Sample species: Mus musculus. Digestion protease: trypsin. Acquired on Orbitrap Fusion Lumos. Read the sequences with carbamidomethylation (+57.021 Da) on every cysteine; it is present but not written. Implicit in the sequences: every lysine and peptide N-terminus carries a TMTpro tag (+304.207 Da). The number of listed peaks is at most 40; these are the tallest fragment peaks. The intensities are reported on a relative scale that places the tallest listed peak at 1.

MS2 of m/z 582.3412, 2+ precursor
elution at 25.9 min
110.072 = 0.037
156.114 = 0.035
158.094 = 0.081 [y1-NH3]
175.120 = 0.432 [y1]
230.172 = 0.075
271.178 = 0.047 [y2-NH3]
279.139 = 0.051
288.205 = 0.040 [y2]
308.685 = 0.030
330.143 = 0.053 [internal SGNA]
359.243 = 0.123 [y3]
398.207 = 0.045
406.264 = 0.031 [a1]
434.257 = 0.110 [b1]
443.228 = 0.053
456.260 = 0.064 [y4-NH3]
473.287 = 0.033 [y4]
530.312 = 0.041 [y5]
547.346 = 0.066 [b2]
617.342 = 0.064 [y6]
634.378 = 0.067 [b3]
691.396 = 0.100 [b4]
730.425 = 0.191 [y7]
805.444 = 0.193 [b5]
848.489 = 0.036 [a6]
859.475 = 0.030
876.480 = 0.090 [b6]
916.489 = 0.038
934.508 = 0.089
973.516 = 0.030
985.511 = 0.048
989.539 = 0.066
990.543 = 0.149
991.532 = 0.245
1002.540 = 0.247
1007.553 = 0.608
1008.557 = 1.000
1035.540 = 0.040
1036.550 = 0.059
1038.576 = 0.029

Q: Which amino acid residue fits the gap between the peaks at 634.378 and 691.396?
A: A residue mass of 57.021, that of glycine (G), matches the observed gap of 57.018.

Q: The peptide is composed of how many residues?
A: 8 residues in total.

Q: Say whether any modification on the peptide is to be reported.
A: No, there is none to report.

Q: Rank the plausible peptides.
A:
1. EISGNALR 99%